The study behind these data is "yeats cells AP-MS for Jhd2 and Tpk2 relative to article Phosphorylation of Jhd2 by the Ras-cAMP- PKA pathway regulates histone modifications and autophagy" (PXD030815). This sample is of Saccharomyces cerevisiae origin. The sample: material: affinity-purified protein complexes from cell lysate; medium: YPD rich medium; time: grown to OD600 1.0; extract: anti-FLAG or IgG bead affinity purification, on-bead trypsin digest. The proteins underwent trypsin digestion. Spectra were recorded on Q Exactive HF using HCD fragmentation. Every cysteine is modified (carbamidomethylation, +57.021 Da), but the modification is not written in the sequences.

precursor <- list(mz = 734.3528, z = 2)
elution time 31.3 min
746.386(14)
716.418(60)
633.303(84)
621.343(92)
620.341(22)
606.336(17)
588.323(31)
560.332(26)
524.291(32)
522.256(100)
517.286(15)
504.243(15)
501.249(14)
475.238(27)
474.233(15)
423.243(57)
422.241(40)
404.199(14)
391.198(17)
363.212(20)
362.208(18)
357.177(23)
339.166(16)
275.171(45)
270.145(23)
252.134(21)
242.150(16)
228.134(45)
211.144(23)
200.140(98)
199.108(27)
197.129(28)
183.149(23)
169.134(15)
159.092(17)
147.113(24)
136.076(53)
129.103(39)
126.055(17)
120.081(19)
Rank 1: NIYAEMLPCTQK - 99%
PTMs: only the fixed ones
Formula: C63H102N16O20S2
Species: Saccharomyces cerevisiae
Observed mass: 1466.691 Da
Residues the ladder does not order: N1-I2, A4-M6, P8-T10
What each peak is: {"129.103": "y_1-H2O", "136.076": "imm(Y)", "147.113": "y_1", "200.140": "a_2", "228.134": "b_2", "275.171": "y_2", "391.198": "b_3", "633.303": "y_5", "746.386": "y_6"}